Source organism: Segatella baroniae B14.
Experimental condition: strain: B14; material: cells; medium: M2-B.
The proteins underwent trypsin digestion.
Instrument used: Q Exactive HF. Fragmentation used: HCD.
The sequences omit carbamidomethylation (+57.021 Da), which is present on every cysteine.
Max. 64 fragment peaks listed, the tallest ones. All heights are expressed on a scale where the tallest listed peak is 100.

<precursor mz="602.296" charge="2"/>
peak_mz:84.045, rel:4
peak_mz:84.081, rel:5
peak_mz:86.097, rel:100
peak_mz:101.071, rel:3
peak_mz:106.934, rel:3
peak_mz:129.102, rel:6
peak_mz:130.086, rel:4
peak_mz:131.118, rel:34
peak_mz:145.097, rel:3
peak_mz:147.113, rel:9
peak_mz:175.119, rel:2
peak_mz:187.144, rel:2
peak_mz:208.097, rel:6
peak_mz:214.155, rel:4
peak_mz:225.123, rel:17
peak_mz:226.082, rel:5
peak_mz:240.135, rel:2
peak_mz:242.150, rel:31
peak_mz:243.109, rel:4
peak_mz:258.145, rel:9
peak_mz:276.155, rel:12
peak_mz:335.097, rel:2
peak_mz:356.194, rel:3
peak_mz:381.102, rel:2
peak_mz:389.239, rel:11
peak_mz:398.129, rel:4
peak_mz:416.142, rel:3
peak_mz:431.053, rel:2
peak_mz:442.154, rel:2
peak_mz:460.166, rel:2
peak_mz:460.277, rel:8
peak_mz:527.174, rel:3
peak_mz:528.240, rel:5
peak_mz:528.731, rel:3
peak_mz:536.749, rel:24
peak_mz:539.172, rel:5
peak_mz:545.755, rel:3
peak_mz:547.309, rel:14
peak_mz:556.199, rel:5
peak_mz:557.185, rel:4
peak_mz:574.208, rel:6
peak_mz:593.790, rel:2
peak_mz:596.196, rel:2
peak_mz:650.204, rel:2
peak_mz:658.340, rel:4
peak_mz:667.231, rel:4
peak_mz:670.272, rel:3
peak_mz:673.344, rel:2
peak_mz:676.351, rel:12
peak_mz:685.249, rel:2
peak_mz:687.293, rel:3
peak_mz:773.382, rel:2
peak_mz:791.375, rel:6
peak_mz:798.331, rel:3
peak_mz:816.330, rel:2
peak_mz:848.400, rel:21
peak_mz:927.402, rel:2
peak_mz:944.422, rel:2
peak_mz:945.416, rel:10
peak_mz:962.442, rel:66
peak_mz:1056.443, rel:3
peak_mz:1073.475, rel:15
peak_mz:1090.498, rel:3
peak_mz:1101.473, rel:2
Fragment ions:
147.113  y1
276.155  y2
389.239  y3
460.277  y4
547.309  y5
676.351  y6
791.375  y7
848.400  y8
962.442  y9
1090.498  y10
545.755  y10++
242.150  b2
356.194  b3
528.240  b5
129.102  y1-H2O
130.086  y1-NH3
258.145  y2-H2O
658.340  y6-H2O
945.416  y9-NH3
1073.475  y10-NH3
536.749  y10-H2O++
225.123  b2-NH3
798.331  b8-NH3
214.155  a2
243.109  int(QN)
416.142  int(NGDE)
84.045  imm. E-H2O
84.081  imm. K-NH3
86.097  imm. L/I
101.071  imm. Q
Possible sequences:
1. IQNGDESAIEK - 99%
PTMs: none; Calculated mass: 1202.5779 Da; Share of listed intensity explained: 76%; Cleavages seen: 10 of 10; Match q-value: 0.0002; Species: Segatella baroniae; Stretches of unproven order: none